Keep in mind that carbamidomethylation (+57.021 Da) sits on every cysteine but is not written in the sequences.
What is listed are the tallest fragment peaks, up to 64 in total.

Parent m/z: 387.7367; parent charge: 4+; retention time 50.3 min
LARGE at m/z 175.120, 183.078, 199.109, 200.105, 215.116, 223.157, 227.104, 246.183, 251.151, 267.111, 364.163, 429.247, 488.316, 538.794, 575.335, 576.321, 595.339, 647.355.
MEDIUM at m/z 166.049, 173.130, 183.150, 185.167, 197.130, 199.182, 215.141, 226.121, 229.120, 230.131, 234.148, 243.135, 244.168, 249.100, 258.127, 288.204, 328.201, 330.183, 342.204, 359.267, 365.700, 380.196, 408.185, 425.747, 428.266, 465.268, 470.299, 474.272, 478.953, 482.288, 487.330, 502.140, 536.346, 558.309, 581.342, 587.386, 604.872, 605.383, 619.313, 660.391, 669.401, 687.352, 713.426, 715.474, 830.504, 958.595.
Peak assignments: 246.183 = y2 | 359.267 = y3 | 488.316 = y4 | 587.386 = y5 | 715.474 = y6 | 830.504 = y7 | 958.595 = y8 | 536.346 = y9++ | 604.872 = y10++ | 669.401 = y11++ | 478.953 = y12+++ | 595.339 = b10++ | 470.299 = y4-H2O | 660.391 = y11-H2O++ | 183.150 = a2 | 342.204 = int. VEI | 364.163 = int. PEH | 380.196 = int. EHL
Call: LPEHLKDKVEIVK
P(correct): 0.99
Modifications: none
Molecular formula: C71H122N18O20
Calculated monoisotopic mass: 1546.9083 Da
Precursor mass error: +6.1 ppm
Bonds covered: 11 of 12
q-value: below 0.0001
Organism: Bombyx mori
Measured neutral mass: 1546.918 Da

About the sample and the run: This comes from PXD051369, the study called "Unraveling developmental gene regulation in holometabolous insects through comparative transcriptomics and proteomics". Derived from Bombyx mori. Sample details: material: whole animal; time: egg, freshly laid (white); stage: egg. Enzyme: trypsin. Instrument: Orbitrap Exploris 480 (fragmentation by HCD).